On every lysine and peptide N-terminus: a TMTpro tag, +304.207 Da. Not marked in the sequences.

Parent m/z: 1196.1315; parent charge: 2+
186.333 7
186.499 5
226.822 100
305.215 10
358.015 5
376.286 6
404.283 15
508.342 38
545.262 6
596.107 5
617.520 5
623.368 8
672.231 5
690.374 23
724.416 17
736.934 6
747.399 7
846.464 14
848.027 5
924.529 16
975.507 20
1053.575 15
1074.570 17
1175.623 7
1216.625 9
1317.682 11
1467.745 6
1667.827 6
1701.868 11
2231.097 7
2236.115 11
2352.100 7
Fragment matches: 508.342 (y2), 623.368 (y3), 724.416 (y4), 924.529 (y6), 1053.575 (y7), 1317.682 (y9), 404.283 (b1), 690.374 (b4), 747.399 (b5), 846.464 (b6), 975.507 (b7), 1074.570 (b8), 1175.623 (b9), 376.286 (a1), 305.215 (cleaved tag)
Peptide candidates:
- VGNDGVEVTYESLTDGK 99%
Elemental formula: C91[13C]14H169N21[15N]4O37 | Theoretical neutral mass: 2390.2462 Da | Explained intensity: 52% | Bonds covered: 12 of 16 | Protein match: Dihydrolipoyl dehydrogenase (lpdA, Q6MJP0) | Species: Bdellovibrio bacteriovorus | Observed mass: 2390.248 Da | Order not fixed by the main ion series: G2-D4, S12-L13, G16-K17

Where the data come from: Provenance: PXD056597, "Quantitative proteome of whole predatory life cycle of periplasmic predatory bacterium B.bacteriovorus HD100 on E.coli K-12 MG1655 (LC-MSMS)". Derived from Bdellovibrio bacteriovorus HD100. Recorded for this sample: strain: HD100 and K-12 MG1655; material: cell pellet; genotype: wild type; medium: Ca/HEPES buffer. Digestion enzyme: trypsin. Tandem mass spectra were obtained on Orbitrap Fusion Lumos.